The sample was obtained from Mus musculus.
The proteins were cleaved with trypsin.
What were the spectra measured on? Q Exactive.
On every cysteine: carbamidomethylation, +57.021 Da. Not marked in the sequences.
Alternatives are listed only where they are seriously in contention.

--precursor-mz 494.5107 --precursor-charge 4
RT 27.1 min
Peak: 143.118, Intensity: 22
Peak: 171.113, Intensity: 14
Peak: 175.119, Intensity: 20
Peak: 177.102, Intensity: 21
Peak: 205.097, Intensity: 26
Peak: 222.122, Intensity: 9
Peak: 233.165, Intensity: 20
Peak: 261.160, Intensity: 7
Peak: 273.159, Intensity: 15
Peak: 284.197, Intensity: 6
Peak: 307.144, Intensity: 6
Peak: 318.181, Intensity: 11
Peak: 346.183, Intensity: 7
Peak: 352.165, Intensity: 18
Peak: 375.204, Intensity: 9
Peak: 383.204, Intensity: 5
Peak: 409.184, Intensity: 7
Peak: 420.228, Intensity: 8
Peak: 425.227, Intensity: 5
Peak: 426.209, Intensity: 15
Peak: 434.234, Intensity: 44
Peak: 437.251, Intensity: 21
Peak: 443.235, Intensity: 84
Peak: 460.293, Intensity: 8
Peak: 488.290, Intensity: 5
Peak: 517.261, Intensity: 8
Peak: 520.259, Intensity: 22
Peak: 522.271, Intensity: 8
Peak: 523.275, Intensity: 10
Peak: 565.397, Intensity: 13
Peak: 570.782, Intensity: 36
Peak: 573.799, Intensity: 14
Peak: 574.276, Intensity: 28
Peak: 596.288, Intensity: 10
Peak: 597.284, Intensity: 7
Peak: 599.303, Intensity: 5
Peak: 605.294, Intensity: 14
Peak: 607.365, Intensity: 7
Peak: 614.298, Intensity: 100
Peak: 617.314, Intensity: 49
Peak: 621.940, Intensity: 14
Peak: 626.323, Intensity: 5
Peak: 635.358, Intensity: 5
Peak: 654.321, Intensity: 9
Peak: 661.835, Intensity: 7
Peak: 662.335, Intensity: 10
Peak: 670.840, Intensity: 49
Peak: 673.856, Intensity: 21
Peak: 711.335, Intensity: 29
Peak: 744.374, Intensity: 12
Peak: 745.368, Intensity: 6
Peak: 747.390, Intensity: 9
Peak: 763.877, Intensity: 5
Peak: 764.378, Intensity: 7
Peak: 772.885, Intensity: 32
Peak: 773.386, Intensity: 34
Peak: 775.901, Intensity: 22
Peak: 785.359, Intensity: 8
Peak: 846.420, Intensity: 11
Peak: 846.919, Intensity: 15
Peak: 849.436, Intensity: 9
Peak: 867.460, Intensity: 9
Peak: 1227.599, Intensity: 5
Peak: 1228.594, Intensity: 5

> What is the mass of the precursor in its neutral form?
1974.014 Da, found by subtracting 1.00728 from the m/z and multiplying the difference by 4.

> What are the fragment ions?
ion	m/z
a2	143.118
b2	171.113
y1	175.119
internal FG-28	177.102
internal FG	205.097
y4^2	222.122
internal IF-28	233.165
internal IF	261.160
b3	284.197
internal GIF	318.181
y3	346.183
internal FGF	352.165
internal GIFG	375.204
y4-18	425.227
y4-17	426.209
y7^2	434.234
y4	443.235
a5	460.293
b5	488.290
y9^2	520.259
y10^2	570.782
y5	574.276
y11-18^2	605.294
y11^2	614.298
b6	635.358
y12-18^2	661.835
y12-18^2+i	662.335
y12^2	670.840
y6	711.335
y13^2	744.374
y14-18^2	763.877
y14-17^2	764.378
y14^2	772.885
y14^2+i	773.386
y15^2	846.420
y15^2+i	846.919
y7	867.460
y11	1227.599
y11+i	1228.594

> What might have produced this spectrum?
LGIFGFLSTGDK(me2)HMPGNR, good, 90%